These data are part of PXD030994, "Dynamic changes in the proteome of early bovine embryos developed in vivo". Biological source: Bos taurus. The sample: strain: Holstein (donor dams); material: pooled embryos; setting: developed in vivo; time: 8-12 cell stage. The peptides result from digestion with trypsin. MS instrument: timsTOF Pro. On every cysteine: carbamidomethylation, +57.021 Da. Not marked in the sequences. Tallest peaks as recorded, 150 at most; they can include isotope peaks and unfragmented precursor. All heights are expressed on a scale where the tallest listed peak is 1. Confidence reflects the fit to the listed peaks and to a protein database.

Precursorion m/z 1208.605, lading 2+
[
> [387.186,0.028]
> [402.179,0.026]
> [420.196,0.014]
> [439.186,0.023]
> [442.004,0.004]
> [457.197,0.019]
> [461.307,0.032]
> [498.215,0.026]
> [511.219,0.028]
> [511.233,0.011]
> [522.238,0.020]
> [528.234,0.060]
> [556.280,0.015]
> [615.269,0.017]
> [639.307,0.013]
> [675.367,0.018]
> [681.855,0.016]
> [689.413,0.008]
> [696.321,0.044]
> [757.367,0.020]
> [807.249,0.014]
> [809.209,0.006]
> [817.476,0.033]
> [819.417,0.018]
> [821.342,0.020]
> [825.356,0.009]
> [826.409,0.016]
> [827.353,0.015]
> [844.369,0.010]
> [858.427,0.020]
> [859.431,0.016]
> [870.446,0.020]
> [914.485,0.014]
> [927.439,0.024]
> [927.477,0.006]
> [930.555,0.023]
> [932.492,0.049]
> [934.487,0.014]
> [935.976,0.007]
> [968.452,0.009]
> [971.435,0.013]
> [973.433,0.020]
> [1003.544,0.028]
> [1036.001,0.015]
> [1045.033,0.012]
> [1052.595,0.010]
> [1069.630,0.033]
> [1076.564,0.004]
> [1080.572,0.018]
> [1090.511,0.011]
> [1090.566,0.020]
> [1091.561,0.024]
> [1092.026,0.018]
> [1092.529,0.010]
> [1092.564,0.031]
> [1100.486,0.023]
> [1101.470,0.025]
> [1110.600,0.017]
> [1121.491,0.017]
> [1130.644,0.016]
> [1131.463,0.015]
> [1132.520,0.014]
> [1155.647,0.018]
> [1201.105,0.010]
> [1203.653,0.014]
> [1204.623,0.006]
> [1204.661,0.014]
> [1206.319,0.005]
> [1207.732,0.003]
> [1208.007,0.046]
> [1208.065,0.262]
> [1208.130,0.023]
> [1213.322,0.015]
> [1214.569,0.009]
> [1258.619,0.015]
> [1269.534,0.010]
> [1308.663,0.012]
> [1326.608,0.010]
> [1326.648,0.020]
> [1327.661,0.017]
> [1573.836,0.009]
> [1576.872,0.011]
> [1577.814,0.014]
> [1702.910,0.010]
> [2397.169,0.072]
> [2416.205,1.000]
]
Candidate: AGEAQASVEQELLSADQTQILSK
Probability correct: 90%
Formula: C101H170N28O40
Share of listed intensity explained: 55%
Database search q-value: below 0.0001
Species: Bos taurus
Observed mass: 2415.195 Da
Residues the ladder does not order: A1-Q5, V8-E9, T18-K23
Assigned peaks:
| m/z | ion |
|---|---|
| 689.413 | y6 |
| 817.476 | y7 |
| 932.492 | y8 |
| 1003.544 | y9 |
| 1090.566 | y10 |
| 1203.653 | y11 |
| 1573.836 | y14 |
| 457.197 | b5 |
| 528.234 | b6 |
| 615.269 | b7 |
| 971.435 | b10 |
| 1100.486 | b11 |
| 1326.648 | b13 |
| 914.485 | y8-18 |
| 935.976 | y17-18^2 |
| 439.186 | b5-18 |
| 511.219 | b6-17 |
| 696.321 | b8-18 |
| 825.356 | b9-18 |
| 1308.663 | b13-18 |
| 2416.205 | prec |
| 1091.561 | y10 iso1 |
| 1092.564 | y10 iso2 |
| 1204.661 | y11 iso1 |
| 1327.661 | b13 iso1 |